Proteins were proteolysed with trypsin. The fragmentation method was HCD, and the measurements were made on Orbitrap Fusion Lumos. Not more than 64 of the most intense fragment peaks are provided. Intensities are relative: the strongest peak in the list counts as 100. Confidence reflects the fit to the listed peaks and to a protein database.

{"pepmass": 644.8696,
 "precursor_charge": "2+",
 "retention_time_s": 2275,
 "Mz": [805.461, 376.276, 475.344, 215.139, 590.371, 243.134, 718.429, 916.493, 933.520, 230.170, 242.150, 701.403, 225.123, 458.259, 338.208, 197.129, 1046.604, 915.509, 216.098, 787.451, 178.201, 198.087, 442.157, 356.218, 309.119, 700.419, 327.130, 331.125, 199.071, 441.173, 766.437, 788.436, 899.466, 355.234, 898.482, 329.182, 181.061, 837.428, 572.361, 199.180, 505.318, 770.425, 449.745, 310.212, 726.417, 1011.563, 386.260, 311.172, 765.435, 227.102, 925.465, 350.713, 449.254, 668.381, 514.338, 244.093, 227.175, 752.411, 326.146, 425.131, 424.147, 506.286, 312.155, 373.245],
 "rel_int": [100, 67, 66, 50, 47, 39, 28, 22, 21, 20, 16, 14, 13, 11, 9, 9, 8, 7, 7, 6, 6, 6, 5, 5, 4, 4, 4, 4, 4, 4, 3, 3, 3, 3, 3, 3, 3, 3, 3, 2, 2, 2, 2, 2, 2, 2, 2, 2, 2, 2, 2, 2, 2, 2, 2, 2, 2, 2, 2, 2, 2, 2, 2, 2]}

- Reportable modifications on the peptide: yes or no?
  Yes, it carries a TMT 6/10/11-plex tag on K9.

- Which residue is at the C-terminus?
  Lysine, symbol K.

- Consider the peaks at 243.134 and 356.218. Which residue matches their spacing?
  A gap of 113.084 fits leucine or isoleucine (L/I), residue mass 113.084.

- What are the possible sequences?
  ELLQSQDVK(+229.16) (prob. 99%)

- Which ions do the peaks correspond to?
  376.28	y1+
475.34	y2+
590.37	y3+
718.43	y4+
805.46	y5+
933.52	y6+
1046.60	y7+
243.13	b2+
356.22	b3+
572.36	y3-H2O+
700.42	y4-H2O+
701.40	y4-NH3+
350.71	y4-H2O++
787.45	y5-H2O+
788.44	y5-NH3+
915.51	y6-H2O+
916.49	y6-NH3+
458.26	y6-H2O++
225.12	b2-H2O+
338.21	b3-H2O+
215.14	a2+
198.09	int(QS-H2O)
199.18	int(LL-CO)
216.10	int(QS)
227.18	int(LL)
242.15	int(LQ)
244.09	int(QD)
311.17	int(LQS-H2O)
329.18	int(LQS)
331.13	int(SQD)
355.23	int(LLQ)
230.17	tag ion

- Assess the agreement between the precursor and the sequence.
  By calculation the m/z is 644.8691, which means an error of +0.7 ppm.

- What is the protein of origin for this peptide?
  CBP80/20-dependent translation initiation factor (Ctif, Q6PEE2), residues 511 to 519.

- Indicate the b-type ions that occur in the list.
  b2 and b3.

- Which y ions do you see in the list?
  y1, y2, y3, y4, y5, y6 and y7.